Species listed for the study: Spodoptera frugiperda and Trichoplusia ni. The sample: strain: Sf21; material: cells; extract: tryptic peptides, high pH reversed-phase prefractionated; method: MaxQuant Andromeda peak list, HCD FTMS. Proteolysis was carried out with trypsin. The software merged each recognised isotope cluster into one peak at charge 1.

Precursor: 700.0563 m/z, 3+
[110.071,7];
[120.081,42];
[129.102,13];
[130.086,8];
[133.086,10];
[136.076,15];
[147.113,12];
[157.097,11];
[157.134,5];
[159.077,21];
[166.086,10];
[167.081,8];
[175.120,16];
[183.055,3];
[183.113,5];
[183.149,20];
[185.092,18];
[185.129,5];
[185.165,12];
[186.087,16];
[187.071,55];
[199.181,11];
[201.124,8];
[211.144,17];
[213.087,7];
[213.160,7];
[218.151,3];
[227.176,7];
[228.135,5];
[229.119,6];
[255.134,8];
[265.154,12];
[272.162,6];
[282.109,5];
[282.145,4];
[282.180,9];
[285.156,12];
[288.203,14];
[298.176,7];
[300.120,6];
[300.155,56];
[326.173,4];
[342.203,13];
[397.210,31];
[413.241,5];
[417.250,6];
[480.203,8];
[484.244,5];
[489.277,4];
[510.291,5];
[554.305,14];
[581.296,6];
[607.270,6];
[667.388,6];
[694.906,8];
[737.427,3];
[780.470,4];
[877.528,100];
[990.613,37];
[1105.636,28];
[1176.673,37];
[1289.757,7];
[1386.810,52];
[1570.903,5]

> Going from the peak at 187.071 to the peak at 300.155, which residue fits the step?
Subtraction gives 113.084, which matches the residue mass of leucine or isoleucine (L/I) (113.084).

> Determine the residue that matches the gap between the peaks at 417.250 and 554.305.
Subtraction gives 137.055, which matches the residue mass of histidine (H) (137.059).

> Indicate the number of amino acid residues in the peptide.
It contains 19 residues.

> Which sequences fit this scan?
- DALLDPSPLADLPLLHELR (99%)

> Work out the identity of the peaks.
{"175.120": "y1", "288.203": "y2", "417.250": "y3", "554.305": "y4", "667.388": "y5", "780.470": "y6", "877.528": "y7", "990.613": "y8", "1105.636": "y9", "1176.673": "y10", "1289.757": "y11", "1386.810": "y12", "737.427": "y13++", "1570.903": "y14", "187.071": "b2", "300.155": "b3", "413.241": "b4", "282.145": "b3-H2O", "159.077": "a2", "272.162": "a3", "157.097": "int. PS-CO", "157.134": "int. AL-CO", "167.081": "int. PS-H2O", "183.149": "int. PL-CO", "185.092": "int. PS", "185.129": "int. AL", "199.181": "int. LL-CO", "201.124": "int. LD-CO", "211.144": "int. PL", "213.087": "int. DP", "227.176": "int. LL", "229.119": "int. LD", "282.109": "int. DPS-H2O", "282.180": "int. PLA", "298.176": "int. SPL", "300.120": "int. DPS", "326.173": "int. LDP", "342.203": "int. LLD", "397.210": "int. PLAD", "510.291": "int. PLADL", "581.296": "int. PSPLAD", "110.071": "imm(H)"}